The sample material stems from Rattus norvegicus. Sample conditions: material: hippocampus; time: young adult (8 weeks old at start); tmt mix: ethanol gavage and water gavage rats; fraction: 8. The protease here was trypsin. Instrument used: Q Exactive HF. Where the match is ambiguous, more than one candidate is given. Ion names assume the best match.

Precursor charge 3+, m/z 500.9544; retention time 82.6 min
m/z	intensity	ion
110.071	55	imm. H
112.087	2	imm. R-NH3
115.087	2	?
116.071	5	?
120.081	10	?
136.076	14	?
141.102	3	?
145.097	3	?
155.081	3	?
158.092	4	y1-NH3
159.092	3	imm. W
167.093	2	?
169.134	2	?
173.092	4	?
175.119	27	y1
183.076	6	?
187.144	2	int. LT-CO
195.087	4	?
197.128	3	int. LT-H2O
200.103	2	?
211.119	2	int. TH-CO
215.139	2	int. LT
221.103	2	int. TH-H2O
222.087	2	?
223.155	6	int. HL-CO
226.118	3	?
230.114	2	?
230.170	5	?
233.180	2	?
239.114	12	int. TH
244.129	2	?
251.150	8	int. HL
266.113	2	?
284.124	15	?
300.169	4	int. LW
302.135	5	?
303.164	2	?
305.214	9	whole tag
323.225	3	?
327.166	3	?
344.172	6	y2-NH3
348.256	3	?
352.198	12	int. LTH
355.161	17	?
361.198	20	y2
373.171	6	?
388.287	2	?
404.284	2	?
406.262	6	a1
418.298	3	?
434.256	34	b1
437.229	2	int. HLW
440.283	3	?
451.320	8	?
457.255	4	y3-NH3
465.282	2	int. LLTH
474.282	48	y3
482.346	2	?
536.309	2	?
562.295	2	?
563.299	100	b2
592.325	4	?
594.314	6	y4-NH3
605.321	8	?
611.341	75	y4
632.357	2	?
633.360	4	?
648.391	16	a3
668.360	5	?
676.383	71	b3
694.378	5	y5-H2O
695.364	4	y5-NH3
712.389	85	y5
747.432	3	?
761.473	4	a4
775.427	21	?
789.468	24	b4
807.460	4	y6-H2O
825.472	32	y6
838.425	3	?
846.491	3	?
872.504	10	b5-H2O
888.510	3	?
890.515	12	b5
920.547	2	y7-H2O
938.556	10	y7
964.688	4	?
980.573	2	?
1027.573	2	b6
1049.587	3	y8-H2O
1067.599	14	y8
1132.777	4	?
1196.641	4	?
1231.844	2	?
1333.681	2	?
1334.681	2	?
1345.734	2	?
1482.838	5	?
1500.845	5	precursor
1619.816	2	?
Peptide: [+304.2071]-EELLTHLWR
Probability: 0.99
PTMs: a TMTpro tag on the N-terminus
Theoretical neutral mass: 1499.8421 Da
Mass error: -0.5 ppm
Share of listed intensity explained: 76%
Backbone bonds with an ion: 8 of 8
Species: Rattus norvegicus
Measured neutral mass: 1499.841 Da
Residues whose order the peaks leave open: none